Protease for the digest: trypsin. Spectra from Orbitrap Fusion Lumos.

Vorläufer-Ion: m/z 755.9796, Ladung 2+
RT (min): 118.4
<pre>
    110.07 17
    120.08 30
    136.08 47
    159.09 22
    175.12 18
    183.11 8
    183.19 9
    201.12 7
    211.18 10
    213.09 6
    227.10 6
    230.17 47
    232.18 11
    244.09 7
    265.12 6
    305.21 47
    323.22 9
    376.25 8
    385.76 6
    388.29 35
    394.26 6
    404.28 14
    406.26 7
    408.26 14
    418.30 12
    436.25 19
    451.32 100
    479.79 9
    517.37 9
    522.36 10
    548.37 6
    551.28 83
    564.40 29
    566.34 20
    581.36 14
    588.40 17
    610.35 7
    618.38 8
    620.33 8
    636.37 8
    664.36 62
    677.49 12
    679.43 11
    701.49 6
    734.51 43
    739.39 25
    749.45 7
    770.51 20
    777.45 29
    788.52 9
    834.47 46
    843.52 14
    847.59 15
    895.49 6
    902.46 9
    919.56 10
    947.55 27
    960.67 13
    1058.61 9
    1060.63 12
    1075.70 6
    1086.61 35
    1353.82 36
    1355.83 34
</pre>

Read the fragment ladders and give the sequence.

Precursor at m/z 755.9796 and 2+, hence neutral mass 1509.945 Da.

The y ions, taken from the C-terminus, build up from water plus a proton (19.018):
y1 451.32: +432.30 = K(+304.21)
y2 564.40: +113.08 = L/I
y3 677.49: +113.09 = L/I
y4 734.51: +57.02 = G
y5 847.59: +113.08 = L/I
y6 960.67: +113.08 = L/I
y7 1075.70: +115.03 = D
Subtracting the last y ion from MH+: 435.25 = M with the terminal +304.21

b series read N-terminus first; origin at a proton (1.007):
b1 436.25: +435.24 = M with the terminal +304.21
b2 551.28: +115.03 = D
b3 664.36: +113.08 = L/I
b4 777.45: +113.09 = L/I
b5 834.47: +57.02 = G
b6 947.55: +113.08 = L/I
b7 1060.63: +113.08 = L/I
Last b ion to MH+ minus water: 432.31 = K(+304.21)

The matched peptide reads [TMTpro]-MDLIGLLK[TMTpro] and has a calculated mass of 1509.945 Da. The masses do not tell L from I, so that choice is not read from the ladders.

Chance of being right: 99%
Assigned peaks:
whole tag: 305.21
a1+: 408.26
b1+: 436.25
y1+: 451.32
b2+: 551.28
y2+: 564.40
a3+: 636.37
b3+: 664.36
y3+: 677.49
y4+: 734.51
a4+: 749.45
b4+: 777.45
b5+: 834.47
y5+: 847.59
a6+: 919.56
b6+: 947.55
y6+: 960.67
b7+: 1060.63
y7+: 1075.70